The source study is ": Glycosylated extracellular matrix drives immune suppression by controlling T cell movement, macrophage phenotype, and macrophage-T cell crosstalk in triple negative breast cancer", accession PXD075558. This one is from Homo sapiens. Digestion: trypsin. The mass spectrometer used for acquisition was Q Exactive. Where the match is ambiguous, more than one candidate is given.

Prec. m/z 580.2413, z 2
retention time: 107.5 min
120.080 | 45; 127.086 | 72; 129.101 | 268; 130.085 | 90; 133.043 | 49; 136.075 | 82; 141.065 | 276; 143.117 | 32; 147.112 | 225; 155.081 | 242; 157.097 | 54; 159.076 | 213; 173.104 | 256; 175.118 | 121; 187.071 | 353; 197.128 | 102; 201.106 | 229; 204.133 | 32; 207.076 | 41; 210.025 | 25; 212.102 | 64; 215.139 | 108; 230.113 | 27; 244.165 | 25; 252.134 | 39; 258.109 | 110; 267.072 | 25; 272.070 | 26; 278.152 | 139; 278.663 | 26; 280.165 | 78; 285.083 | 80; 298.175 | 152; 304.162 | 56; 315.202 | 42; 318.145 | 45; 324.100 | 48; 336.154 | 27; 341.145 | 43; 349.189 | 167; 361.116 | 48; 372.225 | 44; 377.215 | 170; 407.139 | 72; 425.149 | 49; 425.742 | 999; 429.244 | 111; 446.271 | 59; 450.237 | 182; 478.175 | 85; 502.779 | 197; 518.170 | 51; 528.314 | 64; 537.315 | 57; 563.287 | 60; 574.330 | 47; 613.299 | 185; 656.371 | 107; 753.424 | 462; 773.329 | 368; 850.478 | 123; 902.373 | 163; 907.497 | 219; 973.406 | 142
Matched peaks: 129.10 y1-H2O+; 130.09 y1-NH3+; 133.04 imm. C(cam); 136.08 imm. Y; 147.11 y1+; 159.08 a2+; 187.07 b2+; 230.11 a3+; 258.11 b3+; 278.15 y2+; 318.15 internal-YTA-H2O; 336.15 internal-YTA; 349.19 y3+; 361.12 internal-AEC[+57.0215]; 407.14 internal-C[+57.0215]YT-H2O; 425.15 internal-C[+57.0215]YT; 450.24 y4+; 613.30 y5+; 773.33 y6+; 902.37 y7+; 973.41 y8+
Candidate: ADAEC[+57.0215]YTAMK
Estimated confidence: 99%
Mods: carbamidomethylation on C5
From protein: Erlin-2 (ERLIN2, O94905)
Residues: 258-267
Precursor neutral mass: 1158.468 Da